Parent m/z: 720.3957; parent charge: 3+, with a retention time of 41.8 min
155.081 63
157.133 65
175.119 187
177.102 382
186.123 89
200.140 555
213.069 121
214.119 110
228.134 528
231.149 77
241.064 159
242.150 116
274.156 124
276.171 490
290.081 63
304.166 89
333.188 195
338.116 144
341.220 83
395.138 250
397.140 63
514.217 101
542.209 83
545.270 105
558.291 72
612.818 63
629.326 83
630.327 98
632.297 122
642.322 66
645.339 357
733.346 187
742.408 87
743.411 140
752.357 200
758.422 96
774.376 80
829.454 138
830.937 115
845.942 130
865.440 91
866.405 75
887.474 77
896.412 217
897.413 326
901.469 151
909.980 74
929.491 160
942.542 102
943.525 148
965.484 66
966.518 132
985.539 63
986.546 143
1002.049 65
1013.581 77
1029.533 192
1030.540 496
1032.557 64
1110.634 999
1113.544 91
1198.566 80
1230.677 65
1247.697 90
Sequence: (cam)-VAIQLNDTHPALAIPELMR (70%)
Observed mass: 2158.165 Da
What each peak is:
- y1, 175.12
- y5, 645.34
- y6, 758.42
- y7, 829.45
- y8, 942.54
- y9, 1013.58
- y10, 1110.63
- y11, 1247.70
- y15++, 845.94
- y16++, 909.98
- y17++, 966.52
- y18++, 1002.05
- b2, 228.13
- b3, 341.22
- y11-NH3, 1230.68
- y16-NH3++, 901.47
- a2, 200.14

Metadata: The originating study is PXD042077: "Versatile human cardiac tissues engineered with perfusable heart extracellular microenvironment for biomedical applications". Organism(s): Sus scrofa domesticus. The sample: material: decellularized heart extracellular matrix hydrogel. Proteins were subjected to digestion with trypsin. Acquired on Q Exactive HF with HCD.